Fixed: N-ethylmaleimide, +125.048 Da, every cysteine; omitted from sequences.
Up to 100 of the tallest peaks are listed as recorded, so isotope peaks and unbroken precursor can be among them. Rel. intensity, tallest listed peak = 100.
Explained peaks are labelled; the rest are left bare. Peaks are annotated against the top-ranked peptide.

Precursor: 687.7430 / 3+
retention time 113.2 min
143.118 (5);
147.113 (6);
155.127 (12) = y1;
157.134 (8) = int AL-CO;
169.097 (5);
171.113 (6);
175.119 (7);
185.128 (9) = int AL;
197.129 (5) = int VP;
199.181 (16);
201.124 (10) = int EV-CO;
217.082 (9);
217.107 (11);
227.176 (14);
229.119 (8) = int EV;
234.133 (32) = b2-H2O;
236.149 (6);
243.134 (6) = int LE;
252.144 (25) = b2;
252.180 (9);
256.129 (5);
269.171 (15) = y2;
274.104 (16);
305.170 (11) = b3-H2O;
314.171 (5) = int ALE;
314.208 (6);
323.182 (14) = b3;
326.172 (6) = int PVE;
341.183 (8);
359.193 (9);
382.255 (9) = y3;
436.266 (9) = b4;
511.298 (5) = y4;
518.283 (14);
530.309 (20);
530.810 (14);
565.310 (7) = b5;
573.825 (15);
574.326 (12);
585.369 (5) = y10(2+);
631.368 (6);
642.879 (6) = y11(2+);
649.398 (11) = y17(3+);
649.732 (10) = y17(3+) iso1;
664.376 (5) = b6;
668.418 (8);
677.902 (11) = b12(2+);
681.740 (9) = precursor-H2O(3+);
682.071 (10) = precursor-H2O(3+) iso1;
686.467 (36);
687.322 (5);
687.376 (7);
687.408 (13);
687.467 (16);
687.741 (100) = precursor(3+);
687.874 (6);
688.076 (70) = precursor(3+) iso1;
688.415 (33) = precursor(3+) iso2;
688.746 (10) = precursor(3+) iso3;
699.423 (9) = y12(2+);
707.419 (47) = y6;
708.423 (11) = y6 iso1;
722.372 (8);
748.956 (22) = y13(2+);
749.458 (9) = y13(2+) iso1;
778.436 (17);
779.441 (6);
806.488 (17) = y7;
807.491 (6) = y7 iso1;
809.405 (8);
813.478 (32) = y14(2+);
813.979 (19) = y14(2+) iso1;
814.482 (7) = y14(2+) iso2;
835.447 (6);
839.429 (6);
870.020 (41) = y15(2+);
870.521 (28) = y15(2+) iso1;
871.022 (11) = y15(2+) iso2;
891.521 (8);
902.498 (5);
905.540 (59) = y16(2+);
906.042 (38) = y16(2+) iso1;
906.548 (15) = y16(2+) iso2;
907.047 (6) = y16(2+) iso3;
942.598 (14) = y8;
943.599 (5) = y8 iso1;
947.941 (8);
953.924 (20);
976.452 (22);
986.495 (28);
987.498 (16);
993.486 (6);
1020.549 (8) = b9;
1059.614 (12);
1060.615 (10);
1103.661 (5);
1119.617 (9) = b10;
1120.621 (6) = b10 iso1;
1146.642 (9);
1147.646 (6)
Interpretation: DK(+8.01)ALEVLDQVK(+8.01)VPVEINK(+8.01)
Probability: 99%
Modifications: a heavy SILAC label on K2, a heavy SILAC label on K11 and a heavy SILAC label on K18; Elemental formula: C73[13C]18H157N17[15N]6O29; Error: +6.2 ppm; Cleavages seen: 16 of 17; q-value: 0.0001; Protein match: Chaperonin containing TCP1 subunit 6 (CCT6, Q9VXQ5); Protein's organism: Drosophila melanogaster; Observed mass: 2060.207 Da

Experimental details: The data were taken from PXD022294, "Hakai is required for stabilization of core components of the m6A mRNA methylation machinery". Species sampled: Drosophila melanogaster. Experimental condition: strain: S2R+; material: cells; silac mix: Hakai knockdown (heavy) vs lacZ control knockdown (light), forward. The proteins underwent trypsin digestion. MS/MS on Q Exactive Plus, fragmentation by HCD.